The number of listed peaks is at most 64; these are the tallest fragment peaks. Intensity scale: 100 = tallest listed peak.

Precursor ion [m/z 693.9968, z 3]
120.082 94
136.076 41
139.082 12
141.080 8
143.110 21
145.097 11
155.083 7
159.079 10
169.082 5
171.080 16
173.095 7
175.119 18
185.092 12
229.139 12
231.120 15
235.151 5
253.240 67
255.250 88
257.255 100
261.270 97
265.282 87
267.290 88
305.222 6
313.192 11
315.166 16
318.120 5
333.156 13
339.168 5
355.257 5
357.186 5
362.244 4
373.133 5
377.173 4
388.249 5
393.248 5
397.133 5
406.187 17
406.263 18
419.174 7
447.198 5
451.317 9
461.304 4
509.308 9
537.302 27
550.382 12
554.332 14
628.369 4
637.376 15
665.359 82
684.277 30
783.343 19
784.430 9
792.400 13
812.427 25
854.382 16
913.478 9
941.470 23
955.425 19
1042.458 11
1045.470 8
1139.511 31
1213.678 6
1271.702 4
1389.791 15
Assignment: [+304.2071]-TMQFEPSTAVYDAC[+57.0215]R
Probability: 99%
Also possible: -
Elemental formula: C83[13C]7H139N21[15N]2O29S2; Theoretical neutral mass: 2078.9726 Da; Share of listed intensity explained: 37%; Precursor neutral mass: 2078.969 Da; Residues the ladder does not order: Y11-D12, A13-C14
What each peak is: 175.12 (y1); 406.19 (y3); 684.28 (y5); 783.34 (y6); 854.38 (y7); 955.43 (y8); 1042.46 (y9); 1139.51 (y10); 406.26 (b1); 537.30 (b2); 665.36 (b3); 812.43 (b4); 941.47 (b5); 318.12 (y2-NH3); 509.31 (a2); 784.43 (a4); 913.48 (a5); 120.08 (immonium F); 136.08 (immonium Y)

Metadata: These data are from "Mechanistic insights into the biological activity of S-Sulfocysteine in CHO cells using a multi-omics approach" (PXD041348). Sample source (organism): Cricetulus griseus. Conditions of this sample: run type: fraction series; strain: CHO-K1 GS; material: cells; extract: tryptic peptides, high pH reversed-phase fraction; fraction: fraction 2. Digestion protease: trypsin. Measured on timsTOF Pro.